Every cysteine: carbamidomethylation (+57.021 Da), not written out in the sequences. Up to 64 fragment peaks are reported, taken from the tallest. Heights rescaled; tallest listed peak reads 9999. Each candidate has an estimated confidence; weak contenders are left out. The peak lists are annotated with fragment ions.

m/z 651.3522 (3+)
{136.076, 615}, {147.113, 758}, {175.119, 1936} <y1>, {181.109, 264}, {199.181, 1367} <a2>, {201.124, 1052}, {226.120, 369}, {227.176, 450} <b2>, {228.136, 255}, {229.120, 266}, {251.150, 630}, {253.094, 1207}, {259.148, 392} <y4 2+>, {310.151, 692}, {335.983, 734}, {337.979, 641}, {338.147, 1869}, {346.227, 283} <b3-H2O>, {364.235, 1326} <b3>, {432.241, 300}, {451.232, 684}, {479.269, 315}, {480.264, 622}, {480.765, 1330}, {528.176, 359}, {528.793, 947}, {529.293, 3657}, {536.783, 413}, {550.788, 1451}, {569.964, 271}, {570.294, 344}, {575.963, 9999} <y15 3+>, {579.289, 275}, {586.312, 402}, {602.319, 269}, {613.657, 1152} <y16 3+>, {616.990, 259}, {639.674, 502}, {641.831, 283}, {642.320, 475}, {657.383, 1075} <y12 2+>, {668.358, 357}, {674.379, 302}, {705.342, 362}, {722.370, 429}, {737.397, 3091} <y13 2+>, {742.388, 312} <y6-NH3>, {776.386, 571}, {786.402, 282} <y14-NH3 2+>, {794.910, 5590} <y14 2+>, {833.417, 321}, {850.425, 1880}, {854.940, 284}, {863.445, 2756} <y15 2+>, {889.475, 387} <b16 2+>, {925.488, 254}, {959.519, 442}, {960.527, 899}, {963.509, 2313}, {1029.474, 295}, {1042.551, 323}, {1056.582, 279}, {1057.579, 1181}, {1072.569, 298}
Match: LLHDCGLSVVVLEARDR (0.90)
Calculated monoisotopic mass: 1951.0309 Da
Precursor mass error: +2.0 ppm
Intensity explained: 48%
Bonds covered: 7 of 16
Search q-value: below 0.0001
Protein: Amine oxidase [flavin-containing] B (Maob, Q8BW75)
Species: Mus musculus
Neutral mass: 1951.035 Da

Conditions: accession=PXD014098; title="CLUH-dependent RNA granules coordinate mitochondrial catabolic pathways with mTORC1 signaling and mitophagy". The specimen is from Mus musculus. Experimental condition: material: primary hepatocytes; genotype: liver-specific Cluh knockout. Proteins were digested with trypsin. Acquisition: HCD on Q Exactive.